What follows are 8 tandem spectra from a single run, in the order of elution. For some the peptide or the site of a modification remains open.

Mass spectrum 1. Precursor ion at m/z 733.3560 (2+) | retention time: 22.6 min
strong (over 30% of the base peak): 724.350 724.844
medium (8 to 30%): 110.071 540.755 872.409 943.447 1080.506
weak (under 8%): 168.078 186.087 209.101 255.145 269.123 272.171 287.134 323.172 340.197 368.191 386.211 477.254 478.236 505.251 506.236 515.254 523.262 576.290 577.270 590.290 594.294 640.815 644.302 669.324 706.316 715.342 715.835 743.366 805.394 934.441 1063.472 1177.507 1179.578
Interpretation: QGTVHAEVEENPR
Est. probability: 99%
Modified residues: none; Monoisotopic mass: 1464.6957 Da; Residues whose order the peaks leave open: V4-H5, P12-R13
What each peak is:
272.171 → y2
386.211 → y3
515.254 → y4
644.302 → y5
743.366 → y6
872.409 → y7
943.447 → y8
1179.578 → y10
590.290 → y10^2+
640.815 → y11^2+
669.324 → y12^2+
186.087 → b2
287.134 → b3
523.262 → b5
594.294 → b6
1080.506 → b10
540.755 → b10^2+
255.145 → y2-NH3
168.078 → b2-H2O
269.123 → b3-H2O
368.191 → b4-H2O
505.251 → b5-H2O
506.236 → b5-NH3
576.290 → b6-H2O
577.270 → b6-NH3
706.316 → b7-NH3
1063.472 → b10-NH3
1177.507 → b11-NH3
724.350 → parent-H2O^2+
724.844 → parent-NH3^2+
209.101 → internal HA
110.071 → imm. H

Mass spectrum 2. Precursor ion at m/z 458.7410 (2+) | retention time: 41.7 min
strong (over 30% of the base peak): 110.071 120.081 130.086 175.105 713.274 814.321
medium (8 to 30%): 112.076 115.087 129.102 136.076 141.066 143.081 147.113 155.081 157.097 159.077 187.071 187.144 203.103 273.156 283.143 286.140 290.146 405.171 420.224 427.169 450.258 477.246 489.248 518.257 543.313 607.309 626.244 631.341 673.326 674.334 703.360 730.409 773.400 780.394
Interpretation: GEVLLDDR
Est. probability: 90%
Modified residues: none; Monoisotopic mass: 915.4662 Da; Residues whose order the peaks leave open: G1-E2, D7-R8
What each peak is:
290.146 → y2
405.171 → y3
518.257 → y4
631.341 → y5
730.409 → y6
187.071 → b2
286.140 → b3
159.077 → a2

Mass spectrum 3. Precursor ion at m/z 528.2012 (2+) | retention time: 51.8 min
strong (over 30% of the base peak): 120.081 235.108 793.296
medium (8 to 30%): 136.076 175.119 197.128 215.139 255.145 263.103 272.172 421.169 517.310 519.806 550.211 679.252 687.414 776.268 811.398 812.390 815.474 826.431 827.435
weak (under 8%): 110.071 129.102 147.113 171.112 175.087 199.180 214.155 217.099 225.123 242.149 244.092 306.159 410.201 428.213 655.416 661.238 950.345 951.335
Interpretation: DFNEEC[Methylthio]PR
Est. probability: 99%
Modified residues: methylthio (MMTS) blocking on C6; Monoisotopic mass: 1054.3848 Da; Residues whose order the peaks leave open: D1-F2
What each peak is:
175.119 → y1
272.172 → y2
421.169 → y3
550.211 → y4
679.252 → y5
793.296 → y6
263.103 → b2
255.145 → y2-NH3
661.238 → y5-H2O
776.268 → y6-NH3
235.108 → a2
244.092 → internal NE
120.081 → imm. F

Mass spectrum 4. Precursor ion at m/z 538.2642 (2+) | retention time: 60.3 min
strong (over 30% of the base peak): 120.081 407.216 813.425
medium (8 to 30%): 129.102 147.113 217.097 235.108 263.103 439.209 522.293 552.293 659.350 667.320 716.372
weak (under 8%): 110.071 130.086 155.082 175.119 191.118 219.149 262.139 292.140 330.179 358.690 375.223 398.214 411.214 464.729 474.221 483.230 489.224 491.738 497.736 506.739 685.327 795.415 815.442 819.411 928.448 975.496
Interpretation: FDPGHFLDK
Est. probability: 99%
Modified residues: none; Monoisotopic mass: 1074.5134 Da; Residues whose order the peaks leave open: none
What each peak is:
147.113 → y1
262.139 → y2
375.223 → y3
522.293 → y4
659.350 → y5
330.179 → y5^2+
716.372 → y6
358.690 → y6^2+
813.425 → y7
407.216 → y7^2+
928.448 → y8
464.729 → y8^2+
263.103 → b2
129.102 → y1-H2O
130.086 → y1-NH3
795.415 → y7-H2O
398.214 → y7-H2O^2+
235.108 → a2
155.082 → internal PG
292.140 → internal PGH
439.209 → internal PGHF
552.293 → internal PGHFL
667.320 → internal PGHFLD
110.071 → imm. H
120.081 → imm. F

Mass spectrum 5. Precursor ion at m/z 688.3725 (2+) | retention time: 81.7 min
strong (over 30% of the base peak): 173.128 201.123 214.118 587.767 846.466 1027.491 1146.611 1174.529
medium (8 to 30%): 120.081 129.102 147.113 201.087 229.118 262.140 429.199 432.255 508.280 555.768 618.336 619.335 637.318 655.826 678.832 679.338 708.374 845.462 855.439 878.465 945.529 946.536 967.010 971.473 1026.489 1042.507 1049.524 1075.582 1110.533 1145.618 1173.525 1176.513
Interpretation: AVGVQNFLEEAAK
Est. probability: 60%
What each peak is:
147.113 → y1
1049.524 → y9
129.102 → y1-H2O
201.123 → y2-NH3
120.081 → imm. F
Further peaks fit a co-eluting peptide: EVAEVNLWGTVR, 2+, precursor 686.87. Ions: b2 229.118, b4 429.199, y4 432.255, y5 618.336, y7 845.462

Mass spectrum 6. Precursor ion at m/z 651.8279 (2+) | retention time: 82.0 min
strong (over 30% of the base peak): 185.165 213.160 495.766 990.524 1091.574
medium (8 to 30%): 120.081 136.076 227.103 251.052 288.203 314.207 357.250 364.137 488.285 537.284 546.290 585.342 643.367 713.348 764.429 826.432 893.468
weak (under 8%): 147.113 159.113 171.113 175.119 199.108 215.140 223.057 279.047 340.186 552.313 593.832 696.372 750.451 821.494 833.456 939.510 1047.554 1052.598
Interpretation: TC[Methylthio]LLISYTTNK
Est. probability: 90%
Modified residues: methylthio (MMTS) blocking on C2; Monoisotopic mass: 1301.6359 Da; Residues whose order the peaks leave open: T1-C2, S6-N10
What each peak is:
147.113 → y1
713.348 → y6
826.432 → y7
939.510 → y8
1052.598 → y9
251.052 → b2
364.137 → b3
223.057 → a2
136.076 → imm. Y
Further peaks fit a co-eluting peptide: VLTPELYAELR, 2+, precursor 652.37. Ions: y1 175.119, b2 213.160, y2 288.203, b3 314.207, y4 488.285, y6 764.429, y7 893.468, y8 990.524, y9 1091.574

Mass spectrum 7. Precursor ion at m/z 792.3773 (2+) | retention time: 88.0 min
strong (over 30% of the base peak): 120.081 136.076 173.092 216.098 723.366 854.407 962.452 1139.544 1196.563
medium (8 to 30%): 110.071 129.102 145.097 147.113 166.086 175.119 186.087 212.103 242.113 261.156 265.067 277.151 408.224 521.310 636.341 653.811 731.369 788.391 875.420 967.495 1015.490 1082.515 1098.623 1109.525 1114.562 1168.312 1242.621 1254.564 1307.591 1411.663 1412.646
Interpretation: ATSQGGDLMSDLFNK
Est. probability: 99%
Modified residues: none; Monoisotopic mass: 1582.7297 Da; Residues whose order the peaks leave open: A1-T2, S3-Q4
What each peak is:
147.113 → y1
261.156 → y2
408.224 → y3
521.310 → y4
636.341 → y5
723.366 → y6
854.407 → y7
967.495 → y8
1082.515 → y9
1139.544 → y10
1196.563 → y11
1411.663 → y13
173.092 → b2
129.102 → y1-H2O
1307.591 → y12-NH3
653.811 → y12-H2O^2+
242.113 → b3-H2O
145.097 → a2
186.087 → internal QG
216.098 → internal SQ
120.081 → imm. F

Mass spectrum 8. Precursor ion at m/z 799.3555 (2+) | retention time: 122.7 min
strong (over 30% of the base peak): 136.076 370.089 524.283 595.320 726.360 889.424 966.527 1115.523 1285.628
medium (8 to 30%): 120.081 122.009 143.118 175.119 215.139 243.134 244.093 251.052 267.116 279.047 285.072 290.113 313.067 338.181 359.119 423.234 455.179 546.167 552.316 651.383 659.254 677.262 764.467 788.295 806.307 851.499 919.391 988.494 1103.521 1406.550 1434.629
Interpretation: YC[Methylthio]GLC[Methylthio]DSIVTIYR
Est. probability: 90%
Modified residues: methylthio (MMTS) blocking on C2 and methylthio (MMTS) blocking on C5; Monoisotopic mass: 1596.6809 Da; Residues whose order the peaks leave open: T10-I11
What each peak is:
175.119 → y1
338.181 → y2
552.316 → y4
651.383 → y5
764.467 → y6
851.499 → y7
966.527 → y8
1115.523 → y9
1285.628 → y11
1434.629 → y12
313.067 → b2
370.089 → b3
285.072 → a2
215.139 → internal TI
136.076 → imm. Y

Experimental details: This sample is of Rattus norvegicus origin. The sample: strain: BXH6 recombinant inbred; material: liver; genotype: Tuft1 nonsense mutant. Proteins were proteolysed with trypsin. The peptide ions were fragmented by HCD; the mass spectrometer was Orbitrap Exploris 480.